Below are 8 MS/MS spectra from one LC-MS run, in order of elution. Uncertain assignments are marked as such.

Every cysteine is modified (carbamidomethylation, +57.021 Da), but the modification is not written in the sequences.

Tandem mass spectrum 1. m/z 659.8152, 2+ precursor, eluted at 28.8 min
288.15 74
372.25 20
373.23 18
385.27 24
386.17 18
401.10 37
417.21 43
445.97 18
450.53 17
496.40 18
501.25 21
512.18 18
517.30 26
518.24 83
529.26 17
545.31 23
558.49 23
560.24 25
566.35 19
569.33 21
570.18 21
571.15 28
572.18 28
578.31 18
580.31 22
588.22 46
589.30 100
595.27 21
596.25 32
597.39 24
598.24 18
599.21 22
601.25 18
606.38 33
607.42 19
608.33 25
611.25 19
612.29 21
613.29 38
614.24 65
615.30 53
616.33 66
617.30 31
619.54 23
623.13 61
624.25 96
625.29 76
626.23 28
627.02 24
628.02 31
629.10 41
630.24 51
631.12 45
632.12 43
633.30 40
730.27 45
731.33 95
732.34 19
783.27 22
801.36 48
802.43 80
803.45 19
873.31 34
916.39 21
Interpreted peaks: y3-H2O 385.27; y4-NH3 501.25; b6 517.30; y4 518.24; a7 560.24; b7-H2O 570.18; b7 588.22; y5 589.30; b9 730.27; y7 731.33; y7 isotope 732.34; b10-H2O 783.27; b10 801.36; y8 802.43; y8 isotope 803.45; y9 873.31; b11 916.39
Shortlist:
* DSTAAAAAAADQQK | 99%

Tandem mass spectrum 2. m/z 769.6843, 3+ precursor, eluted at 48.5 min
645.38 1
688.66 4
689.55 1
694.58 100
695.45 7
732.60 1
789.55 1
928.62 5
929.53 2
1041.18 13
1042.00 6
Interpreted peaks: y19+++ 694.58; y17++ 928.62; y19++ 1041.18
Shortlist:
* IIPQFMCQGGDFTNHNGTGGR | 60%
* anything else | 40%

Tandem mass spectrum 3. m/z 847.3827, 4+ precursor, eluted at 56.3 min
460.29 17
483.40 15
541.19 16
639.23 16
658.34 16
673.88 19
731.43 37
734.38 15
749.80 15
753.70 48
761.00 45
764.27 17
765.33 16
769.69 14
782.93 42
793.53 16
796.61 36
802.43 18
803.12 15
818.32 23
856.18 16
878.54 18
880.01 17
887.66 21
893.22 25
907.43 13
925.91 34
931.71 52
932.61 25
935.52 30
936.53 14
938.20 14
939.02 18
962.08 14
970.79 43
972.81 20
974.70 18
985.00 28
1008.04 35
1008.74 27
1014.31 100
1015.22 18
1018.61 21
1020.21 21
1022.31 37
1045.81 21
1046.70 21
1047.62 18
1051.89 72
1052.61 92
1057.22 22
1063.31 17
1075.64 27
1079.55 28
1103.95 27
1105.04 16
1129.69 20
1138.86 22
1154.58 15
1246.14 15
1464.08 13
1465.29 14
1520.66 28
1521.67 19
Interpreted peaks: y4 460.29; y7 731.43; y8 878.54; y9 935.52; y9 isotope 936.53; b16++ 962.08; b17++ 1018.61; y10 1022.31; y21++ 1045.81; b19++ 1075.64; y11 1079.55; b20++ 1103.95; b21++ 1154.58; b24-H2O++ 1246.14; b28++ 1464.08
Shortlist:
* EAESCDCLQGFQICHSLGGGTGSGM[Oxidation]GTLLISK | 99%

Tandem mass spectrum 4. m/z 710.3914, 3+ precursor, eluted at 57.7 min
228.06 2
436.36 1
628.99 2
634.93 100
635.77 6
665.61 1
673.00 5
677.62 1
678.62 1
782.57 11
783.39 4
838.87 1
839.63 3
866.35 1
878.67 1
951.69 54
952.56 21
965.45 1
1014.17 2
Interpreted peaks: y17+++ 634.93; y18+++ 673.00; y14++ 782.57; y17++ 951.69
Shortlist:
* INPQIPVELVVDHSVQVDK | 60%
* anything else | 40%

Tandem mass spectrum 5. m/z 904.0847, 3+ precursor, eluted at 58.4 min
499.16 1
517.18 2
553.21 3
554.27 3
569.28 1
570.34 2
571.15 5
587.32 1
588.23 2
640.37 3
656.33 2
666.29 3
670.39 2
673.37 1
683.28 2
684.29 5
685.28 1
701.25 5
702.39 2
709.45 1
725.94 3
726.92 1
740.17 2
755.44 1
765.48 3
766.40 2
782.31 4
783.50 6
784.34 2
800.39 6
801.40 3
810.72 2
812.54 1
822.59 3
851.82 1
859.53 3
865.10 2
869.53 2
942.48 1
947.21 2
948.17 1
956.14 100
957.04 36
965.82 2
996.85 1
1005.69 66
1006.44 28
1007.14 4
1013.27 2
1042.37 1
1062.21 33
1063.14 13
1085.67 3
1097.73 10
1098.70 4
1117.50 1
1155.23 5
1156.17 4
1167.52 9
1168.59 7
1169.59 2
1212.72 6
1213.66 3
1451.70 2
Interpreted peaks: b6-NH3 571.15; b6 588.23; y12++ 666.29; b7-H2O 683.28; b7-NH3 684.29; b7-NH3 isotope 685.28; b7 701.25; b7 isotope 702.39; b8-H2O 782.31; b8 800.39; b8 isotope 801.40; y16++ 822.59; y19++ 956.14; y20++ 1005.69; y21++ 1062.21; y22++ 1097.73; y23++ 1155.23; y24++ 1212.72
Shortlist:
* NGDDDAIVPGLLAAGECACASVHGANR | 90%

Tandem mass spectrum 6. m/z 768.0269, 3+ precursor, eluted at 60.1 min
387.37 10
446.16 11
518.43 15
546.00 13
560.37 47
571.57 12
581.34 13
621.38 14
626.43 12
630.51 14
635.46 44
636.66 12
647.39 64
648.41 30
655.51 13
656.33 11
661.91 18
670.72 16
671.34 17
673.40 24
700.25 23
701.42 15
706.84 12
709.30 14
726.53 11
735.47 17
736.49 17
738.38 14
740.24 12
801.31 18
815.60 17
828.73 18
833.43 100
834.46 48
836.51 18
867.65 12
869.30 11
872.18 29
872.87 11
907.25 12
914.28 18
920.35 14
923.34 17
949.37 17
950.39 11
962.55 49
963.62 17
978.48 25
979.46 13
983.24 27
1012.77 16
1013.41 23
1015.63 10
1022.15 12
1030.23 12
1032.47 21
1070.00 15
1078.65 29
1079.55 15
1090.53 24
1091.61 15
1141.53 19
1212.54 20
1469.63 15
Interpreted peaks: y10++ 546.00; y5 560.37; b12++ 571.57; y11++ 581.34; b14-H2O++ 626.43; b14++ 635.46; y6 647.39; y6 isotope 648.41; b15-H2O++ 661.91; b8 673.40; b16-H2O++ 726.53; b16++ 735.47; y15++ 815.60; b17++ 828.73; y7 833.43; y7 isotope 834.46; y16++ or b18++ 872.18; y8 962.55; y8 isotope 963.62; b11 978.48; b11 isotope 979.46; b21++ 1022.15; y20++ 1030.23; b22++ 1078.65; y10 1090.53; y10 isotope 1091.61; b12 1141.53; b13 1212.54; b16 1469.63
Shortlist:
* DGAGSATLSM[Oxidation]AYAGAEWSNSVLK | 99%

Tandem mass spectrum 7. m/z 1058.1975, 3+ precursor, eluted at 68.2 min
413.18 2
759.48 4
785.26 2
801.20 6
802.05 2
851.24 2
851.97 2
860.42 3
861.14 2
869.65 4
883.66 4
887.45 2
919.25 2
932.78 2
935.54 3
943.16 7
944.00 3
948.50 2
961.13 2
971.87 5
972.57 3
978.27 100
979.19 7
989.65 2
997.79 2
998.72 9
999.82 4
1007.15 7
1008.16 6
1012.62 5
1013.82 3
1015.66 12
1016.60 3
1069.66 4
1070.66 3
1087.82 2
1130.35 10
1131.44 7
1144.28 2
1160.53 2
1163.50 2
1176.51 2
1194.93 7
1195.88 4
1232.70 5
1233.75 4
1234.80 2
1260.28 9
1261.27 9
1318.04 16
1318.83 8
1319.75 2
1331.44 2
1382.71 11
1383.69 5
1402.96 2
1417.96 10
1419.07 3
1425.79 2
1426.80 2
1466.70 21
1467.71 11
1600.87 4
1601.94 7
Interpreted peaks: y7 759.48; b8 785.26; y16++ 801.20; y17-H2O++ 860.42; y17++ 869.65; y18++ 943.16; y27+++ 978.27; y19++ 1007.15; y10 1012.62; y10 isotope 1013.82; y28+++ 1015.66; y11 1069.66; y11 isotope 1070.66; y21++ 1130.35; b11 1160.53; y22++ 1194.93; y12 1232.70; y12 isotope 1233.75; y23++ 1260.28; y24++ 1318.04; y26++ 1417.96; y27++ 1466.70; y16 1600.87
Shortlist:
* AGLPAEDMEFVQFHPTGIYGPGVLITEGAR | 99%

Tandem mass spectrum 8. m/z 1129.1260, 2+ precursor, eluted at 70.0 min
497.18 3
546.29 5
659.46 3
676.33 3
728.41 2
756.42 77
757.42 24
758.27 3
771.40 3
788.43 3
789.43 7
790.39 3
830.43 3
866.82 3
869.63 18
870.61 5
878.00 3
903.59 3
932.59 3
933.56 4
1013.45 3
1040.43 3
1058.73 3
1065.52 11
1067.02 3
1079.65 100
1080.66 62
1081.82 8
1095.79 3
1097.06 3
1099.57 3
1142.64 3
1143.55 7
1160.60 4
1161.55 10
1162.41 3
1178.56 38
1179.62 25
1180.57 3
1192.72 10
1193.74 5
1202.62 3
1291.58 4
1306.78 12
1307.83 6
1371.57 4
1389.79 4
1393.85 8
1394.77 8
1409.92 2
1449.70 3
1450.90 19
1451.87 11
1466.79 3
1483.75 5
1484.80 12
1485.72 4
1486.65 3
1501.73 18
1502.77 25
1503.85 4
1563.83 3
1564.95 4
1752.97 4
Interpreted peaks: y5 546.29; y6 659.46; b6-H2O 676.33; y7 756.42; y7 isotope 757.42; b7-H2O 789.43; y8 869.63; y8 isotope 870.61; b10 1065.52; y10 1079.65; y10 isotope 1080.66; b11-H2O 1160.60; b11-NH3 1161.55; b11-NH3 isotope 1162.41; b11 1178.56; b11 isotope 1179.62; y11 1192.72; y11 isotope 1193.74; y12 1306.78; y12 isotope 1307.83; b13-NH3 1371.57; y13 1393.85; y13 isotope 1394.77; y14 1450.90; y14 isotope 1451.87; b14-H2O 1483.75; b14-NH3 1484.80; b14-NH3 isotope 1485.72; b14 1501.73; y15 1563.83
Shortlist:
* NYIDSTIGSNIPIIPISAQLK | 99%

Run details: The sample material stems from Trypanosoma cruzi Dm28c. Experimental condition: strain: Dm28c; genotype: wild type. Proteolytic enzyme: trypsin. Data acquired on LTQ Orbitrap XL ETD. Expect fragment mass errors of up to 0.5 m/z.